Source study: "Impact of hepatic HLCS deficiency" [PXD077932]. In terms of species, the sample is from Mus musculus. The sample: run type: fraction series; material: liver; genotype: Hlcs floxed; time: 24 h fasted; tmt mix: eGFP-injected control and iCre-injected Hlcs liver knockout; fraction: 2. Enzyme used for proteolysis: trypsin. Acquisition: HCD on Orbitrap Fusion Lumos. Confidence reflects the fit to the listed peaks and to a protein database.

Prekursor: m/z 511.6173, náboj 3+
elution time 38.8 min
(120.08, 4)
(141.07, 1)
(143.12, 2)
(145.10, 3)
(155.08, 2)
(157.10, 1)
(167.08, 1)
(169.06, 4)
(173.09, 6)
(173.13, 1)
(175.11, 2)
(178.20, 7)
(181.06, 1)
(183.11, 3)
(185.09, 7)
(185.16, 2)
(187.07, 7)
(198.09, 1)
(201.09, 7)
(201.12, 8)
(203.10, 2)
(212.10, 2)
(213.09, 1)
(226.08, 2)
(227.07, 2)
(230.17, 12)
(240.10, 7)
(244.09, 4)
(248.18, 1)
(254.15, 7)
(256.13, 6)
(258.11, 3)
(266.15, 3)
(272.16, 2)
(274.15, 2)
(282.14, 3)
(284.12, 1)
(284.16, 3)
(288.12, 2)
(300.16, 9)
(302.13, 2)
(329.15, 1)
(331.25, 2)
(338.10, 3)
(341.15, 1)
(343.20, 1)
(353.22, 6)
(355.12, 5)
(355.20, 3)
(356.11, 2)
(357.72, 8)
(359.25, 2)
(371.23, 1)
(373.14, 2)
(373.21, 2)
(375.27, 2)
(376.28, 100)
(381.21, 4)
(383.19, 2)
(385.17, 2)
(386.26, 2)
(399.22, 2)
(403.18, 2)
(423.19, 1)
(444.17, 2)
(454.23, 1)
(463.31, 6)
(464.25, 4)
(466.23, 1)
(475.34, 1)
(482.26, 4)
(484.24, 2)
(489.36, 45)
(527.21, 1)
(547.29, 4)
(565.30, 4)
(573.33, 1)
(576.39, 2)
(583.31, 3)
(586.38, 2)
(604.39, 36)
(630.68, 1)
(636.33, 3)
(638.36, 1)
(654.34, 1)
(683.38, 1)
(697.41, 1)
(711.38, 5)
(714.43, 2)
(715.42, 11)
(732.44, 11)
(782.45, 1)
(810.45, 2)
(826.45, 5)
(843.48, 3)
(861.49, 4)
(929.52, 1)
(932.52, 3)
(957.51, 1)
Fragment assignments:
y(1) +K[TMT6plex] 376.28
y(2) +I 489.36
y(3) +D 604.39
y(4) +Q 732.44
y(5) +E 861.49
y(6) +A 932.52
b(2) +EG 187.07
b(3) +I 300.16
b(4) +V 399.22
y(1)-NH3 359.25
y(3)-H2O 586.38
y(4)-H2O 714.43
y(4)-NH3 715.42
y(4)-H2O(2+) 357.72
y(5)-H2O 843.48
b(2)-H2O 169.06
b(3)-H2O 282.14
b(4)-H2O 381.21
b(5)-H2O 482.26
b(6)-H2O 583.31
b(7)-H2O 654.34
a(3) 272.16
a(4) 371.23
int TA-CO 145.10
int TA-H2O 155.08
int TA 173.09
int VT-CO 173.13
int TT-CO 175.11
int VT-H2O 183.11
int TT-H2O 185.09
int AE 201.09
int VT 201.12
int TT 203.10
int EQ-H2O 240.10
int QD 244.09
int EQ 258.11
int TAE-H2O 284.12
int TAE 302.13
int AEQ 329.15
int EQD-H2O 355.12
int EQD 373.14
int VTTA 373.21
int TTAE 403.18
int AEQD 444.17
whole tag 230.17
Interpretation: EGIVTTAEQDIK[TMT6plex]
Confidence: 0.99
Other possibilities: none in contention
PTMs: a TMT 6/10/11-plex tag on K12
Precursor mass error: +0.3 ppm
Matched intensity: 74%
Bond coverage: 9 of 11
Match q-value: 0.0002
Measured neutral mass: 1531.830 Da